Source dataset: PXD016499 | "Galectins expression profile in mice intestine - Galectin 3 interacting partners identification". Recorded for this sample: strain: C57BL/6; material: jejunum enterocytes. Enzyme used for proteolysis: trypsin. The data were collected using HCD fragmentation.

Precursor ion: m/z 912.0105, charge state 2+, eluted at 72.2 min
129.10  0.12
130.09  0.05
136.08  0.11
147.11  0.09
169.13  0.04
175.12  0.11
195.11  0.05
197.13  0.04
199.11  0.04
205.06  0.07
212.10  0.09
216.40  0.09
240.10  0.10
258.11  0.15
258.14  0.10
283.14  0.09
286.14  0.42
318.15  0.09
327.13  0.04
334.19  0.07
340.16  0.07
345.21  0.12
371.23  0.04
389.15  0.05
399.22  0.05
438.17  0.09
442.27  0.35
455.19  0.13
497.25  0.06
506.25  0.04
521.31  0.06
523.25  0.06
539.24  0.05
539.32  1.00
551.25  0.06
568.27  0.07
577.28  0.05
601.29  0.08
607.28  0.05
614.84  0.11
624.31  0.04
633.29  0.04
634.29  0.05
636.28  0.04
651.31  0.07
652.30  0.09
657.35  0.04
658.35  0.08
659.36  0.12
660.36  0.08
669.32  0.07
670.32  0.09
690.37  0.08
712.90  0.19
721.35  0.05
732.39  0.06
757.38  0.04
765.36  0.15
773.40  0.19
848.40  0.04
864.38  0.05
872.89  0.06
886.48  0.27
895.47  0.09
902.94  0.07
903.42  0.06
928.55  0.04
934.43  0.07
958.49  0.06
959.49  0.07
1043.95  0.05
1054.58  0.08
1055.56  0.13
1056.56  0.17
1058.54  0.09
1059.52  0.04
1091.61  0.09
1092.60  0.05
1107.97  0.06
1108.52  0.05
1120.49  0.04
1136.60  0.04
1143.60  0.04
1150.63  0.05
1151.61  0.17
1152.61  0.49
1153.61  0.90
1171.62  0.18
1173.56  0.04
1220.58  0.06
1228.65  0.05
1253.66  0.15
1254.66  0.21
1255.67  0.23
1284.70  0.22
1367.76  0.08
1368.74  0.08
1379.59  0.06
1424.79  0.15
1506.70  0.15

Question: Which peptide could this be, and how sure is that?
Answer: ADVIPVHYYLIPPPTK (almost certain)

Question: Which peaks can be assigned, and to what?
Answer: 147.11: y1 +K, 345.21: y3 +PT, 442.27: y4 +P, 539.32: y5 +P, 928.55: y8 +YLI, 1091.61: y9 +Y, 1228.65: y10 +H, 614.84: y10++, 1424.79: y12 +PV, 712.90: y12++, 286.14: b3 +ADV, 399.22: b4 +I, 732.39: b7 +PVH, 895.47: b8 +Y, 1058.54: b9 +Y, 1171.62: b10 +L, 1284.70: b11 +I, 129.10: y1-H2O, 130.09: y1-NH3, 521.31: y5-H2O, 1153.61: b10-H2O, 258.14: a3, 371.23: a4, 169.13: int PV-CO, 195.11: int PP, 197.13: int PV, 199.11: int PT, 334.19: int PVH, 497.25: int PVHY, 773.40: int PVHYYL, 136.08: Y immonium

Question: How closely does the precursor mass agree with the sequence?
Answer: The error is +1.9 ppm, given a calculated m/z of 912.0087.

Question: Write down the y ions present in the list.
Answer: y1, y3, y4, y5, y8, y9, y10 and y12.